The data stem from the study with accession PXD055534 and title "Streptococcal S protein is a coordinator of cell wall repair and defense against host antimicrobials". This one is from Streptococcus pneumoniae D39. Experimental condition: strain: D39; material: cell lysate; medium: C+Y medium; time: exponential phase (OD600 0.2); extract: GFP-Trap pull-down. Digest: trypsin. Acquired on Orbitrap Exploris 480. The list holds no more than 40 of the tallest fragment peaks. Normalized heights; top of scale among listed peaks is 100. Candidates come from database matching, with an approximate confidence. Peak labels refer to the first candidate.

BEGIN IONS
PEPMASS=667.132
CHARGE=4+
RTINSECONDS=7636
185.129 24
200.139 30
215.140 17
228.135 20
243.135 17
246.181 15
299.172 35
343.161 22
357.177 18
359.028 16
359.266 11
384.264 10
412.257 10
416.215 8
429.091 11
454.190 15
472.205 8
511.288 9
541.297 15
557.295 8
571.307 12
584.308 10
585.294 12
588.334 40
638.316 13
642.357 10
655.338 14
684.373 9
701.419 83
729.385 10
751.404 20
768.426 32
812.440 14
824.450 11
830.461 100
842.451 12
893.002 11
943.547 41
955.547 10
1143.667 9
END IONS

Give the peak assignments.
246.18 is y2 +VK, 359.27 is y3 +L, 588.33 is y5 +ND, 701.42 is y6 +L, 830.46 is y7 +E, 943.55 is y8 +L, 1143.67 is y10 +SI, 893.00 is y16^2+, 185.13 is b2 +AL, 299.17 is b3 +N, 412.26 is b4 +I, 541.30 is b5 +E, 655.34 is b6 +N, 768.43 is b7 +I, 571.31 is y5-NH3, 638.32 is b6-NH3, 751.40 is b7-NH3, 384.26 is a4, 200.14 is internal LN-CO, 215.14 is internal IE-CO, 228.14 is internal LN, 243.14 is internal IE, 343.16 is internal LND, 357.18 is internal NIE, 416.22 is internal KEAS, 472.21 is internal ELND

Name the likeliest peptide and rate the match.
ALNIENIIAEIKEASILELNDLVK, probability 0.99

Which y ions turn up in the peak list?
y2, y3, y5, y6, y7, y8, y10 and y16.

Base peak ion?
Assignment for m/z 830.461: y7, i.e. the last 7 residues (ELNDLVK), charge 1+.